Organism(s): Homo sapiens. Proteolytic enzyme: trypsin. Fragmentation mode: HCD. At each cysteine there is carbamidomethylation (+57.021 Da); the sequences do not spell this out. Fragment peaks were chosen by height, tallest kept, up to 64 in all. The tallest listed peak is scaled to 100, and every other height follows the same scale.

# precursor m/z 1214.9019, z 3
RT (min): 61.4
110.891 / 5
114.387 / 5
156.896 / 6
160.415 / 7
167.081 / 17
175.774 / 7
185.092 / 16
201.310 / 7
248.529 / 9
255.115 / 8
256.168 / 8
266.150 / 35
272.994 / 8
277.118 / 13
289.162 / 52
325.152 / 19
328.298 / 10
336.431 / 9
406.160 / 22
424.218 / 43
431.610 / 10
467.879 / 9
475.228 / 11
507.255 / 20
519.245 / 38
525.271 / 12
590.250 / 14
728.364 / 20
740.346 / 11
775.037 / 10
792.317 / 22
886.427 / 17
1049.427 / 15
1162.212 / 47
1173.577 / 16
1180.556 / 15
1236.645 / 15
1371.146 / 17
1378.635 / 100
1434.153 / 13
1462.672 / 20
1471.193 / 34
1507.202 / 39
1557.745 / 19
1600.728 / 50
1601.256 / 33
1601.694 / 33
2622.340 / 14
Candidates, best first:
1. ASPSVSTAGQPNWNLDEQLKQNGGLAWSDDADGGR via the M+1 peak, 0.60
Neutral mass: 3641.684 Da (M+1 peak)
Matched peaks: 1378.635 y25^2 | 289.162 y3 | 1600.728 y30^2 | 424.218 b5-18 | 1471.193 y27^2 | 792.317 y8 | 1462.672 y27-17^2 | 325.152 b4-18 | 886.427 b10 | 167.081 int SP-18 | 185.092 int SP | 1049.427 y10 | 590.250 y6 | 1434.153 y26-17^2 | 740.346 b9-18 | 475.228 y5